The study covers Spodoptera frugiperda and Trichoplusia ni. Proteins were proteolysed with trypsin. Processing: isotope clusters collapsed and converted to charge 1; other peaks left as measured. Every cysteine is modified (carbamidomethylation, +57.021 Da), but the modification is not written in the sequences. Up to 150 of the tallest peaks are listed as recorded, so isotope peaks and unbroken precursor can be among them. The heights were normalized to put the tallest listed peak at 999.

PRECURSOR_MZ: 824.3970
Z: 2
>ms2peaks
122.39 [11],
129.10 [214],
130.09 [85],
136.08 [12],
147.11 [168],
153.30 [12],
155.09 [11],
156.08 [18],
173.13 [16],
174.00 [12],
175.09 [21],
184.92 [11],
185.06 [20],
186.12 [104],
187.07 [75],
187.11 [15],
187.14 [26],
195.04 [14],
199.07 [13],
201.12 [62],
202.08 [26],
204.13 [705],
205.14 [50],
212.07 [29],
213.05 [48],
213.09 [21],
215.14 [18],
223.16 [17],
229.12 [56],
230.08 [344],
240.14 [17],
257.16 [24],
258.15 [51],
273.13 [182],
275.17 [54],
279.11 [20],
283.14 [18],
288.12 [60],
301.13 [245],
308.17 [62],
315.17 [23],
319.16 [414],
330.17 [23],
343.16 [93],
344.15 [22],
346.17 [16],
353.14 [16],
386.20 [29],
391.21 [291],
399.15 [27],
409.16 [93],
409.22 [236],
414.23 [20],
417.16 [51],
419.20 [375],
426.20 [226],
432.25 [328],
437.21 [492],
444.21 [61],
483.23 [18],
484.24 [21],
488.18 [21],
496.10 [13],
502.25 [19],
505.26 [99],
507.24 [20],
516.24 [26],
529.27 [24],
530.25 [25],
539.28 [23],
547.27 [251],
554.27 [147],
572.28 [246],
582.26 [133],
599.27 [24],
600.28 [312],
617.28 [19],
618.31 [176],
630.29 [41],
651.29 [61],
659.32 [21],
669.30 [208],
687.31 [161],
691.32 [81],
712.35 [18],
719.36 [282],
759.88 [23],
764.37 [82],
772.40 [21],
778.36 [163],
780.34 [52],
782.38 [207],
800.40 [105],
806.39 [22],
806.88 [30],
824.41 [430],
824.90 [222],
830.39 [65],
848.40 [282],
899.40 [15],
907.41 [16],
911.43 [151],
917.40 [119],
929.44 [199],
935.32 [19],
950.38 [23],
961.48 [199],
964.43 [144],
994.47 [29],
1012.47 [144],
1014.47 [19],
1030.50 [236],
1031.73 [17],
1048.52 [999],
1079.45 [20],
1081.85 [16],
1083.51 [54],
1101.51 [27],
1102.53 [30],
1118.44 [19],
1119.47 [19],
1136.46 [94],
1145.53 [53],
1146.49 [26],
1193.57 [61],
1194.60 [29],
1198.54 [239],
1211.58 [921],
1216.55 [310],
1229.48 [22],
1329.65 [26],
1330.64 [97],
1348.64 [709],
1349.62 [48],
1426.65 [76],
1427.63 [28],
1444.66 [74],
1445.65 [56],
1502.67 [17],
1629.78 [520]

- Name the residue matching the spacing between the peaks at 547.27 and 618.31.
  A gap of 71.04 fits alanine (A), residue mass 71.04.

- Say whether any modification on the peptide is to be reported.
  None to report.

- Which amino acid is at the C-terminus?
  Lysine, i.e. K.

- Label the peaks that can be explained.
  y1 (147.11), y2 (204.13), y3 (319.16), y4 (432.25), y5 (547.27), y6 (618.31), y7 (719.36), y8 (848.40), y9 (961.48), y10 (1048.52), y11 (1211.58), y12 (1348.64), y14^2+ (759.88), b2 (187.07), b4 (437.21), b5 (600.28), b6 (687.31), b7 (800.40), b8 (929.44), b9 (1030.50), b10 (1101.51), b11 (1216.55), b13 (1444.66), y1-H2O (129.10), y1-NH3 (130.09), y2-H2O (186.12), y2-NH3 (187.11), y4-H2O (414.23), y5-H2O (529.27), y5-NH3 (530.25), y8-H2O (830.39), y11-H2O (1193.57), y12-H2O (1330.64), b4-H2O (419.20), b5-H2O (582.26), b6-H2O (669.30), b7-H2O (782.38), b8-H2O (911.43), b9-H2O (1012.47), b10-H2O (1083.51), b11-H2O (1198.54), b13-H2O (1426.65), a5 (572.28), a6 (659.32), a7 (772.40), SI-CO internal (173.13), SI internal (201.12), DL internal (229.12), HY-CO internal (273.13), TAD internal (288.12), HY internal (301.13), GIH internal (308.17), SIE internal (330.17), DLD internal (344.15), ETAD internal (417.16), Imm-Y (136.08), y2 iso1 (205.14)

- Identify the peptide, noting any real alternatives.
  EGIHYSIETADLDGK, near certain, 99%